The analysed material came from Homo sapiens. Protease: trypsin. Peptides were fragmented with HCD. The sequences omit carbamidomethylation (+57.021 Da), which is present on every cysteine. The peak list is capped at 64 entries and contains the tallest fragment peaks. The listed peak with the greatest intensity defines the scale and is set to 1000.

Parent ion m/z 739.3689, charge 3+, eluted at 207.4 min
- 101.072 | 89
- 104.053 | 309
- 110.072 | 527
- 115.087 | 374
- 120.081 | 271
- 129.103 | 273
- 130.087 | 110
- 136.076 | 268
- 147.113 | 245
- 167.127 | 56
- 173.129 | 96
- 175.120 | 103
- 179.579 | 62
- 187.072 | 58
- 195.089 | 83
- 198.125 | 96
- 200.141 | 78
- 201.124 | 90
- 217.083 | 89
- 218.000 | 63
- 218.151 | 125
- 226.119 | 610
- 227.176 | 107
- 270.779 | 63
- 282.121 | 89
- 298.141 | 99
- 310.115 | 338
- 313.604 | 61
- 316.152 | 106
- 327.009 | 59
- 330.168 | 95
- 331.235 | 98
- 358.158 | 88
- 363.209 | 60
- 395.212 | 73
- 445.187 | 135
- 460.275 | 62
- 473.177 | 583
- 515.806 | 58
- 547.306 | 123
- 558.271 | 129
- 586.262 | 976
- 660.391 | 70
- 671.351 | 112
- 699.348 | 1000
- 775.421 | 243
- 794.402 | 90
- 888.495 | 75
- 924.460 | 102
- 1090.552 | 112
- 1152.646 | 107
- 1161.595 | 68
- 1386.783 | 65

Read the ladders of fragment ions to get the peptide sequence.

Converting the precursor at m/z 739.3689 (3+) to neutral mass gives 2215.085 Da.

Take water plus a proton (19.018) as the start and read the y series from the C-terminus:
y1 147.113: +128.095 = K
y2 218.151: +71.038 = A
y3 331.235: +113.084 = L/I
y4 460.275: +129.040 = E
y5 547.306: +87.031 = S
y6 660.391: +113.085 = L/I
y7 775.421: +115.030 = D
y8 888.495: +113.074 = L/I
y10 1090.552: +202.057 = a mass that would fit D + S
y11 1161.595: +71.043 = A
Delta mass, final y ion to intact peptide (MH+): 1054.50 = unidentified residues

The b ions, taken from the N-terminus, build up from a proton (1.007):
b 310.115: +309.108 = unidentified residues
b 473.177: +163.062 = Y
b 586.262: +113.085 = L/I
b 699.348: +113.086 = L/I
b 924.460: +225.112 = a mass that would fit P + Q

b 924.460 plus y 1161.595 differs from the neutral mass plus two protons by 131.04 = M

From these steps alone: [309.108]YLL[225.112]MA[202.057]LDLSELAK. Each L may be isoleucine.

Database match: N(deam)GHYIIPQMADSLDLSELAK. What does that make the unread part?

309.108 Da is N(deam)GH, whose residues add up to 309.107.
225.112 Da is PQ, whose residues add up to 225.111.
202.057 Da is DS, whose residues add up to 202.059.
The whole peptide comes to 2215.083 Da, against 2215.085 measured.

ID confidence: confident
What each peak is: b6 = 699.348 | b5 = 586.262 | int PQ = 226.119 | b4 = 473.177 | imm. H = 110.072 | b3 = 310.115 | imm. M = 104.053 | y1-H2O = 129.103 | imm. Y = 136.076 | y1 = 147.113 | y7 = 775.421 | y2 = 218.151 | y5 = 547.306 | y10 = 1090.552 | a6 = 671.351 | y1-NH3 = 130.087 | int II = 227.176 | int DSL = 316.152 | b8 = 924.460 | int DSL-H2O = 298.141 | y3 = 331.235 | int PQ-CO = 198.125 | int LSE = 330.168 | y2-NH3 = 201.124 | a3 = 282.121 | imm. Q = 101.072 | int SE = 217.083 | int GH = 195.089 | y2-H2O = 200.141 | y8 = 888.495 | y6 = 660.391 | y11 = 1161.595 | y4 = 460.275 | int AD = 187.072